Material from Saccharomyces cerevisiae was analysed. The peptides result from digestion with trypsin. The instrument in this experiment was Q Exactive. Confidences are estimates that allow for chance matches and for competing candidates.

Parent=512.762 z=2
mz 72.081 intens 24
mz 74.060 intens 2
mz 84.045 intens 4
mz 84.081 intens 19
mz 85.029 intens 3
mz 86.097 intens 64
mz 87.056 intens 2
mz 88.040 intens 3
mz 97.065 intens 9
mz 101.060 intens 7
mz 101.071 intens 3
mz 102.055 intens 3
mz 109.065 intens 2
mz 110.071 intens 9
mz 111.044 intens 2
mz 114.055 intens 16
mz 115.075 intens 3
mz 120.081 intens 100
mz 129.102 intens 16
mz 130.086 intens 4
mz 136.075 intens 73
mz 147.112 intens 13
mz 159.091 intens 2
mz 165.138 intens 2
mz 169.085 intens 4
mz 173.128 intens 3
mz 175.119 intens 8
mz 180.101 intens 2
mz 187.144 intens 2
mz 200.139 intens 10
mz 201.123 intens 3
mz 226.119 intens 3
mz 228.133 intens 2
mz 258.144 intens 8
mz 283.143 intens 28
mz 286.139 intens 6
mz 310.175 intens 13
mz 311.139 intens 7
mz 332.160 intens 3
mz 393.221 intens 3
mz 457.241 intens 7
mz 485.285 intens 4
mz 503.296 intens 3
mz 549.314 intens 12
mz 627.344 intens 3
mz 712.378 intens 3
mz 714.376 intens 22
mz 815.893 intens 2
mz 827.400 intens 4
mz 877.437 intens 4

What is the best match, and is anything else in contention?
#1 FYSGIFYK 0.85
#2 FYSGLFYK 0.15
These differ only by I and L, which have the same mass.

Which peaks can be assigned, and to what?
y1	147.112
y2	310.175
y3	457.241
y5	627.344
y6	714.376
y7	877.437
b2	311.139
y1-H2O	129.102
y1-NH3	130.086
a2	283.143
internal SGI	258.144
Imm-K-NH3	84.081
Imm-L/I	86.097
Imm-F	120.081
Imm-Y	136.075

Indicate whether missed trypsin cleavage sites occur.
No site was missed.

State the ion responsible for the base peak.
It is Imm-F at m/z 120.081: the immonium ion of phenylalanine.

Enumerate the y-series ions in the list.
y1, y2, y3, y5, y6 and y7.

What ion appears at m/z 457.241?
m/z 457.241 is due to y3, that is, the last 3 residues (FYK), charge 1+.